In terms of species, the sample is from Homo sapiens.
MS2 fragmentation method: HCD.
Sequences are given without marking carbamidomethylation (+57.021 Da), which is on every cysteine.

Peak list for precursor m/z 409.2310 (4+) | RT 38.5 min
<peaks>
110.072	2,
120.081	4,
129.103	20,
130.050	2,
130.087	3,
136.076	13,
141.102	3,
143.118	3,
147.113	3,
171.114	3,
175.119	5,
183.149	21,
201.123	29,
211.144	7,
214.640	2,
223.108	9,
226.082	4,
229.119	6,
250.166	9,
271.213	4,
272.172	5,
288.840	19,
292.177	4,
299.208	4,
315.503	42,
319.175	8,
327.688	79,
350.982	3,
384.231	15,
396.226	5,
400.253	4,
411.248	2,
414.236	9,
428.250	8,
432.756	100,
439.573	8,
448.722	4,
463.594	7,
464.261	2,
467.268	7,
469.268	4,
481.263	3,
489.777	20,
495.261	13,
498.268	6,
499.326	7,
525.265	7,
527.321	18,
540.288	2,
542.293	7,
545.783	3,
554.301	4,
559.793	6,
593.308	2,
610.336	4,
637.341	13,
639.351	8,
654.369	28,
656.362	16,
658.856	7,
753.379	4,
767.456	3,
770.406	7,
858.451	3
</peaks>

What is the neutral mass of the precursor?
Taking the proton mass 1.00728 off the m/z and then multiplying by 4 gives 1632.895 Da.

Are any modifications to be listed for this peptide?
Yes. What should be reported: deamidation on N2.

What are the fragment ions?
175.12  y1
272.17  y2
214.64  y3^2+
654.37  y5
327.69  y5^2+
767.46  y6
384.23  y6^2+
432.76  y7^2+
288.84  y7^3+
489.78  y8^2+
554.30  y9^2+
639.35  y11^2+
469.27  y12^3+
229.12  b2
414.24  b4
527.32  b5
656.36  b6
770.41  b7
411.25  y3-17
540.29  y4-17
637.34  y5-17
319.18  y5-17^2+
481.26  y8-17^2+
545.78  y9-17^2+
396.23  b4-18
753.38  b7-17
201.12  a2
499.33  a5
143.12  int(GL-28)
171.11  int(GL)
183.15  int(PL-28)
211.14  int(PL)
299.21  int(KGL)
428.25  int(KGLE)

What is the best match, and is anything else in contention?
* LN[Deamidated]KGLENPLPERPR (high)

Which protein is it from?
Serine/threonine-protein kinase PLK1 (PLK1, P53350), residues 343 to 356.

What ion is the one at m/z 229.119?
You are looking at b2 at m/z 229.119, which corresponds to the first 2 residues (LN), charge 1+.

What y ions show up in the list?
y1, y2, y3, y5, y6, y7, y8, y9, y11 and y12.

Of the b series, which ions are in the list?
b2, b4, b5, b6 and b7.